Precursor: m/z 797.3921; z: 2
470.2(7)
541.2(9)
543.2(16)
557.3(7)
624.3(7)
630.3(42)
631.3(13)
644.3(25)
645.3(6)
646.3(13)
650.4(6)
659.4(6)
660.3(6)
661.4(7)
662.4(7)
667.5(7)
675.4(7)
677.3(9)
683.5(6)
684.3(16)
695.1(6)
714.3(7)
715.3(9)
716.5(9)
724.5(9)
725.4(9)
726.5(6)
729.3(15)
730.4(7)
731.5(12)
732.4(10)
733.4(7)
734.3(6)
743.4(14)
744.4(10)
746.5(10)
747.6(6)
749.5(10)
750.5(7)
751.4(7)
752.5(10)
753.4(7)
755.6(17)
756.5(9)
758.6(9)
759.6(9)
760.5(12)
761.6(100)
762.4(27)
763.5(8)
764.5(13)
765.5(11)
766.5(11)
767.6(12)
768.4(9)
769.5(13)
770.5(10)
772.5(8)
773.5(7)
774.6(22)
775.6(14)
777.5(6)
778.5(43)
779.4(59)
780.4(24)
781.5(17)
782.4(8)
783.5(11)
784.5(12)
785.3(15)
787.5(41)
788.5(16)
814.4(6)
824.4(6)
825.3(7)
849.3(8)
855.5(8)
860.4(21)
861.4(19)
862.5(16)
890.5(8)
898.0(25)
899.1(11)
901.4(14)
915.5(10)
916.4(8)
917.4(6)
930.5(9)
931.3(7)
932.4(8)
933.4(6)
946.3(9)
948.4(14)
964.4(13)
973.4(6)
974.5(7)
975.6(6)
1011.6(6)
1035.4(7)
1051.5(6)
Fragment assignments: no assignments
Candidate: none found
Measured neutral mass: 1592.770 Da

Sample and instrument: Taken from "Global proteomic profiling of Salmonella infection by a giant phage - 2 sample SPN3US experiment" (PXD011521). The study profiles the proteome of Salmonella enterica serovar Typhimurium cells infected with the giant phage SPN3US. It compares them with an uninfected culture at 20 minutes post infection. Each sample's gel lane was cut into six slices that were analysed separately. The peptides result from digestion with trypsin. Data acquired on LTQ Orbitrap Velos. Expect fragment mass errors of up to 0.5 m/z.